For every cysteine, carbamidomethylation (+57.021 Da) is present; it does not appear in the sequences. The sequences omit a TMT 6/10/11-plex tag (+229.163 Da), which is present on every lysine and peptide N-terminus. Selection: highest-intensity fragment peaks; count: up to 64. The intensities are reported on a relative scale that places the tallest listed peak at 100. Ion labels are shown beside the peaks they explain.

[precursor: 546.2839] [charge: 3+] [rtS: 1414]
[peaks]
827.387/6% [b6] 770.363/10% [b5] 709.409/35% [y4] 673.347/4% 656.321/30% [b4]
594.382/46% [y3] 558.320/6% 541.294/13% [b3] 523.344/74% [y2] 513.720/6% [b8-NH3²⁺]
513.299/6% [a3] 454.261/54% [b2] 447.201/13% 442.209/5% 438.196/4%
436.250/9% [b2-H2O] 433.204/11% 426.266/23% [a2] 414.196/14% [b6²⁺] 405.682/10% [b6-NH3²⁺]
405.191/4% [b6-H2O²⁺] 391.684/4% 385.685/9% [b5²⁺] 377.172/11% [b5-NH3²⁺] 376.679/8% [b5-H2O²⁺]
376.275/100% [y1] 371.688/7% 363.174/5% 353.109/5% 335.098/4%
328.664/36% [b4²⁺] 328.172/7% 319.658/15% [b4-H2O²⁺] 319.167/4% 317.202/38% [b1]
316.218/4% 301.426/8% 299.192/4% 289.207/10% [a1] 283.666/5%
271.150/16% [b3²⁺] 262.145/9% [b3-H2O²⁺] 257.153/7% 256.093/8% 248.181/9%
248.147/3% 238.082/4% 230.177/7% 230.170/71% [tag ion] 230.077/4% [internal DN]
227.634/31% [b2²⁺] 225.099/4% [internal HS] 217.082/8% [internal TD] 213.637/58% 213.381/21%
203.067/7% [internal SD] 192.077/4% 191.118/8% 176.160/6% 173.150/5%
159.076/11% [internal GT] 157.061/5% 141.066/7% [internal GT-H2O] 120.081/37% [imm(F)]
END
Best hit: SHSDNGTDAFK
P(correct): 0.99
Modifications: only the fixed ones; Monoisotopic mass: 1635.8258 Da; Precursor error: +2.5 ppm; Matched intensity: 76%; Bond coverage: 10 of 10; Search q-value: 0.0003; Source protein: Sorbin and SH3 domain-containing protein 2 (Sorbs2, Q3UTJ2); Species: Mus musculus; Measured neutral mass: 1635.830 Da; Order not shown by the fragments: none

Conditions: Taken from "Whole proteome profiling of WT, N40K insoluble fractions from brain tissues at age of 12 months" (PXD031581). Organism of origin: Mus musculus. The sample: run type: fraction series; material: hippocampus; time: 12 months of age; extract: RIPA-insoluble fraction (8 M urea, 2% SDS); tmt mix: wild type and N40K transgenic; fraction: 32. The protease here was trypsin. These are HCD spectra acquired on Q Exactive HF.